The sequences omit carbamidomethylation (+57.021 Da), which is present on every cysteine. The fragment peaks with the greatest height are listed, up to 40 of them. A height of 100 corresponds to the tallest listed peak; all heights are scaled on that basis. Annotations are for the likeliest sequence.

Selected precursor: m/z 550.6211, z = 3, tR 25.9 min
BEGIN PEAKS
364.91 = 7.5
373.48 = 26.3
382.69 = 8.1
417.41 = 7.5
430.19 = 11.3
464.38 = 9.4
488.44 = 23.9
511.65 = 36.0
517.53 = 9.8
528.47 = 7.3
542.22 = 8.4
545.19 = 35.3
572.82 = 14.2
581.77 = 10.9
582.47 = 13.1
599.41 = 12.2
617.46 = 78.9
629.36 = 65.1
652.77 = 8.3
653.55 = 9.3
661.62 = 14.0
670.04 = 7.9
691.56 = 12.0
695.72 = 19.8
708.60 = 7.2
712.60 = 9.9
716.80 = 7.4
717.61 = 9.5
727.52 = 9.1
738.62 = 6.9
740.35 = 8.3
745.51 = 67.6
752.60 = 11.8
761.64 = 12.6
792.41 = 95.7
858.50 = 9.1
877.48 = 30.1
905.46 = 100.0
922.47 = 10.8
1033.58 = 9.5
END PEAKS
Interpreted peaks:
ion	m/z
y4	417.41
y5	488.44
y7	745.51
y7(2+)	373.48
y8	858.50
y9(2+)	511.65
b5	629.36
b6	792.41
b7	905.46
b8	1033.58
b8(2+)	517.53
b9(2+)	581.77
b11(2+)	652.77
b12(2+)	716.80
b13(2+)	752.60
y6-18	599.41
y7-18	727.52
b9-18(2+)	572.82
y6 or b10(2+)	617.46
Interpretation: IRDEDYIKEAAQAK
Match probability: 99%
Chemical formula: C71H116N20O25 | Monoisotopic mass: 1648.8420 Da | Explained intensity: 70% | Bond coverage: 9 of 13

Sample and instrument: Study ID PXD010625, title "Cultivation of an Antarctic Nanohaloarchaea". Sample details: run type: fraction series; organism: Candidatus Nanohaloarchaeum antarcticus with Halorubrum lacusprofundi (enrichment co-culture); material: cells (whole cell protein extract); extract: SDS-PAGE gel slice, in-gel trypsin digest; fraction: gel slice below 52 kDa. Proteins were proteolysed with trypsin. Analysis was carried out on Orbitrap Fusion Lumos. Low-resolution MS/MS; allow 0.5 m/z on fragment masses.